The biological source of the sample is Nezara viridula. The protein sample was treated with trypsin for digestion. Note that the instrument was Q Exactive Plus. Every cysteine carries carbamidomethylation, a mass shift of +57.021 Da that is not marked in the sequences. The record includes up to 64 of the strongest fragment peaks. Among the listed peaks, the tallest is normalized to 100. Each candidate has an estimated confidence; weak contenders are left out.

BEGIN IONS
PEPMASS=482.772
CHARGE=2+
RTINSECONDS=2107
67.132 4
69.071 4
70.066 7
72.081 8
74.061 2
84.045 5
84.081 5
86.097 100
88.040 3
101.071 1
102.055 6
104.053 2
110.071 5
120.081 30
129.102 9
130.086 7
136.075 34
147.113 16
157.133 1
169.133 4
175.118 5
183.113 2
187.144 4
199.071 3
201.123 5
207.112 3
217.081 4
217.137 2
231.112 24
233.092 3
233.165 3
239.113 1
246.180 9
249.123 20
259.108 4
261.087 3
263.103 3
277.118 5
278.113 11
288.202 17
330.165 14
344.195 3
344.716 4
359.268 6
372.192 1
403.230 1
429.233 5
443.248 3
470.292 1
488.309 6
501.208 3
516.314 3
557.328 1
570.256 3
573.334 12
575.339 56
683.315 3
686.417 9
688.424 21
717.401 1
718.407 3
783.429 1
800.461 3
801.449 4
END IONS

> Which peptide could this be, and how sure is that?
  EFISELVK (very high, 99%)

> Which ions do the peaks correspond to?
86.097 = imm(L/I), 575.339 = y5, 120.081 = imm(F), 688.424 = y6, 249.123 = a2, 147.113 = y1, 330.165 = ISE internal, 129.102 = y1-18, 246.180 = y2, 72.081 = imm(V), 130.086 = y1-17, 488.309 = y4, 102.055 = a1, 359.268 = y3, 84.045 = imm(E-18), 201.123 = IS internal, 84.081 = imm(K-17), 429.233 = SELV internal, 277.118 = b2, 217.081 = SE internal, 259.108 = b2-18, 344.716 = y6^2+, 199.071 = SE-18 internal, 443.248 = ISEL internal, 183.113 = IS-18 internal, 372.192 = b3-18, 557.328 = y5-18, 470.292 = y4-18
Further peaks fit a co-eluting peptide: YNLGLDLR (2+, m/z 482.27): 175.118 = y1, 278.113 = b2, 288.202 = y2, 403.230 = y3, 516.314 = y4, 573.334 = y5, 686.417 = y6, 800.461 = y7